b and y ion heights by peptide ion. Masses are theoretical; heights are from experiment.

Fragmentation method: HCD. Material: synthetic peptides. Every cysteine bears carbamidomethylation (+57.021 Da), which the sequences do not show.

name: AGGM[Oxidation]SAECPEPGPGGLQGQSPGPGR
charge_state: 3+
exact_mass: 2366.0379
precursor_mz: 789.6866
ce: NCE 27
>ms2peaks
[175.12,7] "y1"
[186.09,20] "b3"
[242.14,26] "y5++"
[285.65,13] "y6++"
[329.19,27] "y3"
[333.12,36] "b4"
[386.21,23] "y4"
[420.15,18] "b5"
[442.22,17] "y9++"
[483.27,227] "y5"
[491.19,37] "b6"
[498.76,8] "y10++"
[527.28,14] "y11++"
[570.30,129] "y6"
[604.31,213] "y13++"
[620.23,103] "b7"
[632.82,29] "y14++"
[681.35,1000] "y15++"
[698.36,46] "y7"
[745.87,9] "y16++"
[755.38,273] "y8"
[780.27,150] "b8"
[794.40,152] "y17++"
[874.41,98] "y18++"
[877.32,10] "b9"
[883.44,179] "y9"
[996.52,37] "y10"
[1006.36,237] "b10"
[1053.54,37] "y11"
[1110.57,26] "y12"
[1160.43,44] "b12"
[1207.62,33] "y13"
[1264.64,22] "y14"
[1314.51,8] "b14"
[1361.69,77] "y15"
[1371.53,28] "b15"
[1484.61,21] "b16"
[1612.67,7] "b17"
$$$$

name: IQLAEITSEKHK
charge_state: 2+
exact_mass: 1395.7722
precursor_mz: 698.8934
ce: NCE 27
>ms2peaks
[147.11,152] "y1"
[242.15,1000] "b2"
[284.17,168] "y2"
[355.23,350] "b3"
[412.27,74] "y3"
[426.27,76] "b4"
[555.31,49] "b5"
[578.32,306] "y10++"
[628.34,115] "y5"
[642.35,278] "y11++"
[668.40,50] "b6"
[729.39,332] "y6"
[842.47,345] "y7"
[971.52,354] "y8"
[1042.55,607] "y9"
[1155.64,727] "y10"
$$$$

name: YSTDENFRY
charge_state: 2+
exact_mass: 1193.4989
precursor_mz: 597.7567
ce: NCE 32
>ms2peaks
[182.08,67] "y1"
[251.10,418] "b2"
[300.15,2] "y4++"
[338.18,155] "y2"
[352.15,3] "b3"
[364.67,7] "y5++"
[422.19,12] "y6++"
[467.18,26] "b4"
[472.71,32] "y7++"
[485.25,210] "y3"
[507.22,30] "b8++"
[516.23,5] "y8++"
[596.22,5] "b5"
[599.29,429] "y4"
[728.34,639] "y5"
[843.36,594] "y6"
[944.41,1000] "y7"
[1013.43,91] "b8"
[1031.44,841] "y8"
$$$$

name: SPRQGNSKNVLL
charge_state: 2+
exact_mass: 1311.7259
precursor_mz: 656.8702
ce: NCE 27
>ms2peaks
[245.19,80] "y2"
[341.19,74] "b3"
[428.23,96] "b8++"
[485.25,189] "b9++"
[526.27,196] "b5"
[534.78,1000] "b10++"
[591.32,933] "b11++"
[640.32,72] "b6"
[727.35,91] "b7"
[855.44,256] "b8"
[969.49,110] "b9"
$$$$

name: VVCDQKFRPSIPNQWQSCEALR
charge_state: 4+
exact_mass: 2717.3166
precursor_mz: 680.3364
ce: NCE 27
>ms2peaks
[175.12,108] "y1"
[199.14,99] "b2"
[288.20,54] "y2"
[359.24,70] "y3"
[368.18,76] "y6++"
[488.28,118] "y4"
[514.60,74] "b13+++"
[525.25,47] "y8++"
[557.29,98] "b14+++"
[619.31,66] "b15+++"
[648.31,282] "y5"
[665.85,526] "b11++"
[735.35,849] "y6"
[771.40,389] "b13++"
[835.43,816] "b14++"
[863.40,1000] "y7"
[928.47,184] "b15++"
[992.50,76] "b16++"
[1049.48,260] "y8"
$$$$

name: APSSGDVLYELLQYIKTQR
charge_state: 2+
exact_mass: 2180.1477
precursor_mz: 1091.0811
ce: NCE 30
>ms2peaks
[169.10,161] "b2"
[175.12,176] "y1"
[256.13,103] "b3"
[303.18,143] "y2"
[343.16,80] "b4"
[400.18,44] "b5"
[404.23,544] "y3"
[515.21,467] "b6"
[532.32,604] "y4"
[614.28,517] "b7"
[645.40,317] "y5"
[727.36,360] "b8"
[727.90,57] "y11++"
[784.45,79] "y12++"
[808.47,509] "y6"
[833.98,198] "y13++"
[890.43,131] "b9"
[920.00,62] "y15++"
[936.53,670] "y7"
[963.52,124] "y16++"
[1007.04,111] "y17++"
[1019.47,235] "b10"
[1049.61,622] "y8"
[1055.56,379] "y18++"
[1132.55,190] "b11"
[1162.69,545] "y9"
[1245.64,109] "b12"
[1291.74,734] "y10"
[1373.69,53] "b13"
[1454.80,1000] "y11"
[1567.88,642] "y12"
[1649.84,40] "b15"
[1666.95,133] "y13"
[1839.00,60] "y15"
$$$$

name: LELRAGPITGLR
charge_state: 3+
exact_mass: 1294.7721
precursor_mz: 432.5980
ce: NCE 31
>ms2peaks
[175.12,124] "y1"
[243.13,82] "b2"
[345.22,163] "y3"
[369.22,59] "b7++"
[446.27,422] "y4"
[470.79,57] "y9++"
[527.33,1000] "y10++"
[559.36,108] "y5"
[591.85,920] "y11++"
[640.38,273] "b6"
[737.43,47] "b7"
[784.47,65] "y8"
[850.51,42] "b8"
$$$$

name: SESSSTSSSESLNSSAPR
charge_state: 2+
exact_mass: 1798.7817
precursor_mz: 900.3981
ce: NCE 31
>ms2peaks
[175.12,94] "y1"
[217.08,600] "b2"
[272.17,601] "y2"
[304.11,317] "b3"
[343.21,255] "y3"
[391.15,159] "b4"
[430.24,178] "y4"
[478.18,88] "b5"
[517.27,381] "y5"
[579.23,61] "b6"
[631.32,538] "y6"
[744.40,253] "y7"
[831.43,693] "y8"
[960.47,416] "y9"
[1047.51,735] "y10"
[1134.54,868] "y11"
[1221.57,1000] "y12"
[1322.62,585] "y13"
[1409.65,329] "y14"
[1496.68,141] "y15"
[1583.71,77] "y16"
$$$$

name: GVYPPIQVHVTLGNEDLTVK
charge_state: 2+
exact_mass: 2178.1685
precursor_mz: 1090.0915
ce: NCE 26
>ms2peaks
[147.11,7] "y1"
[157.10,3] "b2"
[246.18,16] "y2"
[320.16,24] "b3"
[347.23,23] "y3"
[417.21,12] "b4"
[460.31,27] "y4"
[514.27,4] "b5"
[575.34,13] "y5"
[627.35,16] "b6"
[755.41,24] "b7"
[776.92,7] "y14++"
[818.43,9] "y7"
[854.48,40] "b8"
[875.45,29] "y8"
[881.99,9] "y16++"
[930.51,747] "y17++"
[988.53,14] "y9"
[991.54,19] "b9"
[1012.05,114] "y18++"
[1017.04,8] "b19++"
[1089.58,59] "y10"
[1090.60,1000] "b10"
[1188.65,22] "y11"
[1191.65,7] "b11"
[1304.74,10] "b12"
[1325.71,69] "y12"
[1361.76,3] "b13"
[1424.77,34] "y13"
[1552.83,19] "y14"
[1604.84,5] "b15"
[1665.92,5] "y15"
[1719.87,12] "b16"
[1762.97,29] "y16"
[1832.95,7] "b17"
[1860.02,17] "y17"
$$$$